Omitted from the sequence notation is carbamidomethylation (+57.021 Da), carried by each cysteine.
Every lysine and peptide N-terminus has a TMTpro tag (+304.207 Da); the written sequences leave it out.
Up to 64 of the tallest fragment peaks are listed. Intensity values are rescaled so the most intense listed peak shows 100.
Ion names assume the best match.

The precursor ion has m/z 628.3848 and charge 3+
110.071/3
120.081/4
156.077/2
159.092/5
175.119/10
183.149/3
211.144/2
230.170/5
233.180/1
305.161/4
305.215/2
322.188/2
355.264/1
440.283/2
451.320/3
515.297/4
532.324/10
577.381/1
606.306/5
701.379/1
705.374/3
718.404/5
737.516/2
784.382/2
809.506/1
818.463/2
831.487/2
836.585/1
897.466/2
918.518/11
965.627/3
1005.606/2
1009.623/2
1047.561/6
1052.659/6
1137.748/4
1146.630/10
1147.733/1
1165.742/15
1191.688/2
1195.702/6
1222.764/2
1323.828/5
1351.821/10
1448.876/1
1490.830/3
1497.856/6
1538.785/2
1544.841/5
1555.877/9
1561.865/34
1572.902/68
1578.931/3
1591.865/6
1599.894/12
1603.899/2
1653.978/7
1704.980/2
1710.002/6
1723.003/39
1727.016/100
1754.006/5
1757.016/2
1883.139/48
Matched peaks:
- 120.081: immonium F
- 159.092: immonium W
- 175.119: y1
- 305.161: y2-17
- 305.215: whole tag
- 322.188: y2
- 515.297: y4-17
- 532.324: y4
- 701.379: y5-17
- 718.404: y5
- 737.516: b1
- 831.487: y6
- 836.585: b2
- 918.518: y7
- 965.627: b3
- 1047.561: y8
- 1052.659: b4
- 1137.748: a5
- 1146.630: y9
- 1147.733: b5-18
- 1165.742: b5
- 1323.828: a6
- 1351.821: b6
- 1448.876: b7
- 1883.139: precursor
Sequence: KVESLWPIFR
Estimated confidence: almost certain, 99%
Molecular formula: C78[13C]14H145N17[15N]4O20 | Theoretical neutral mass: 1882.1326 Da | Explained intensity: 32% | Backbone bonds with an ion: 9 of 9 | Protein's organism: Rattus norvegicus | Precursor neutral mass: 1882.133 Da

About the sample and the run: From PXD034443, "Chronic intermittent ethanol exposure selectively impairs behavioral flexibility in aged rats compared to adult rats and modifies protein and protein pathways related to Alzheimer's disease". Organism(s): Rattus norvegicus. The sample: material: hippocampus; time: young adult (8 weeks old at start); tmt mix: ethanol gavage and water gavage rats; fraction: 24. Digestion protease: trypsin. Data acquired on Q Exactive HF.